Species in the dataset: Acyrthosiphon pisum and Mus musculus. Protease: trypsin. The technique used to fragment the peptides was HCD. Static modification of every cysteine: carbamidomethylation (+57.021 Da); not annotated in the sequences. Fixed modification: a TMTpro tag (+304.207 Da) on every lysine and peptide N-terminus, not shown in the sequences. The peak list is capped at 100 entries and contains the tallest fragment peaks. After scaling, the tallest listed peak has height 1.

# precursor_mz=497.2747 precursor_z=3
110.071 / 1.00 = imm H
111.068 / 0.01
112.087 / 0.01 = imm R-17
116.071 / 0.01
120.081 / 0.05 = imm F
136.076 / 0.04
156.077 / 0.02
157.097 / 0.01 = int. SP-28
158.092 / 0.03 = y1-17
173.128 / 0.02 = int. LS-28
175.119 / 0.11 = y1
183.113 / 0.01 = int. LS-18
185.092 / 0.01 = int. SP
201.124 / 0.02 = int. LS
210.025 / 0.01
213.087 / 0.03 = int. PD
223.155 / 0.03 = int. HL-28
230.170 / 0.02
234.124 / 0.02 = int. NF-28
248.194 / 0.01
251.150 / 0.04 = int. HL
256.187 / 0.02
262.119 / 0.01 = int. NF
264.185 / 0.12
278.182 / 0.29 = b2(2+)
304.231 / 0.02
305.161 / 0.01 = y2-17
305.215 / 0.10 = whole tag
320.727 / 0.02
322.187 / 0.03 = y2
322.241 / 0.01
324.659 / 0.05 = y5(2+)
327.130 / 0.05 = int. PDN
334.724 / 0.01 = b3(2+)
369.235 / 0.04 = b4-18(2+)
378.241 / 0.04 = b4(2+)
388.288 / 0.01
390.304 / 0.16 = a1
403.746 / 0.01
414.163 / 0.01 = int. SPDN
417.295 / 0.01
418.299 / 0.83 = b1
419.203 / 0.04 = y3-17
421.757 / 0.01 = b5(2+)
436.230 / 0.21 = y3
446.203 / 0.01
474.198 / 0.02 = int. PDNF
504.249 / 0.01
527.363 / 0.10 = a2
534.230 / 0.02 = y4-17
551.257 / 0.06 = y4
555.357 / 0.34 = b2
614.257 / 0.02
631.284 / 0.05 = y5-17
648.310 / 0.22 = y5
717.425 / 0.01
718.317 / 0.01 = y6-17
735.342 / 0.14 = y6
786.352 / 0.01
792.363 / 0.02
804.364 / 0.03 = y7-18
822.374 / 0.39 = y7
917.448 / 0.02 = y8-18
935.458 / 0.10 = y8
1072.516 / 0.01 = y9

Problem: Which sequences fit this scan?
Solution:
1. LHLSSPDNFR (very high)

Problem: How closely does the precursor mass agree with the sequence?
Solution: The calculated m/z equals 497.2743; accordingly, the error equals +0.9 ppm.

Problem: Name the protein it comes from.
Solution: Unconventional myosin-VI (Myo6, Q64331, Mus musculus), residues 263 to 272.